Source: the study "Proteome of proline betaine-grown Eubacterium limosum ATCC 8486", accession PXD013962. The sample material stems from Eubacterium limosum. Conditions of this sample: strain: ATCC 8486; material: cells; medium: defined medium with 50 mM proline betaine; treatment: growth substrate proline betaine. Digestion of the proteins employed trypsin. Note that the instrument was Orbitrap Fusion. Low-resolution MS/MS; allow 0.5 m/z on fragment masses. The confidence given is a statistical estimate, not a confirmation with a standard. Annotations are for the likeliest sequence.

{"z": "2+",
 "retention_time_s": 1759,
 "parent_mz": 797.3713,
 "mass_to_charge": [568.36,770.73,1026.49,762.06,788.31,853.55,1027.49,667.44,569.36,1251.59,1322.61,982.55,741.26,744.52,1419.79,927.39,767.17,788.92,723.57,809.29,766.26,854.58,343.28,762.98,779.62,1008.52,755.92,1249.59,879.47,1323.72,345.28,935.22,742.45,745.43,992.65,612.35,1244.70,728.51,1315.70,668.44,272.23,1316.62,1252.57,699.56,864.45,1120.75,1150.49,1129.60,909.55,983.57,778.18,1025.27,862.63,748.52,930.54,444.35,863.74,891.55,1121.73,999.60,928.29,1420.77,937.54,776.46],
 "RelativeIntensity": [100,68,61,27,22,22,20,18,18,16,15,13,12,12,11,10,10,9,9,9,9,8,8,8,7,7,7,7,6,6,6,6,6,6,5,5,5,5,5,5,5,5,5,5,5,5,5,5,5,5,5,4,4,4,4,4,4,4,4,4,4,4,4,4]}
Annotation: 272.23 -> y2 | 343.28 -> y3 | 568.36 -> y6 | 667.44 -> y7 | 853.55 -> y9 | 982.55 -> y10 | 1129.60 -> y11 | 1244.70 -> y12 | 1315.70 -> y13 | 612.35 -> b5 | 741.26 -> b6 | 927.39 -> b8 | 1026.49 -> b9 | 1251.59 -> b12 | 1322.61 -> b13 | 1419.79 -> b14 | 1008.52 -> b9-H2O | 788.31 -> prec-H2O 2+ | 569.36 -> y6 M+1 | 668.44 -> y7 M+1 | 742.45 -> b6 M+1 | 854.58 -> y9 M+1 | 928.29 -> b8 M+1 | 983.57 -> y10 M+1 | 1027.49 -> b9 M+1 | 1252.57 -> b12 M+1 | 1316.62 -> y13 M+1 | 1323.72 -> b13 M+1 | 1420.77 -> b14 M+1
Candidates:
#1 FMADFEGEVPGAAPR (99%)
Modified residues: none
Species: Eubacterium limosum
Observed mass: 1592.728 Da